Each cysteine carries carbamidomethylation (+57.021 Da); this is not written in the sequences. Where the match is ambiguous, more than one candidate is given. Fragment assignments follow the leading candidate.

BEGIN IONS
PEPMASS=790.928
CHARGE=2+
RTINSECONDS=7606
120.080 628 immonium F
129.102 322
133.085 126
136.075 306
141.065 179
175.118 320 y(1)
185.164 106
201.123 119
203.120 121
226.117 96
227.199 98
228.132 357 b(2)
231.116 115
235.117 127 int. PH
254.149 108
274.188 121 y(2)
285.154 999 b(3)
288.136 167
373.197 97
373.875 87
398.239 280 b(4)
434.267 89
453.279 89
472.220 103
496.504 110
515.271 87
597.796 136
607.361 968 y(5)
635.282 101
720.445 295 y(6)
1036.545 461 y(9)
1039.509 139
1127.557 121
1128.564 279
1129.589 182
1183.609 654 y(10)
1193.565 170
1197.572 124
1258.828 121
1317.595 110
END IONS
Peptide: [Carbamyl]-ALGLFSNDIPHVVR, probability 0.99
PTMs: carbamylation on the N-terminus | Theoretical neutral mass: 1579.8471 Da | Backbone bonds with an ion: 8 of 13 | Organism: Homo sapiens | Stretches of unproven order: A1-L2, S6-D8, P10-V12

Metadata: The sample material stems from Homo sapiens. Peptides were produced with trypsin as the protease. The data were collected using HCD fragmentation.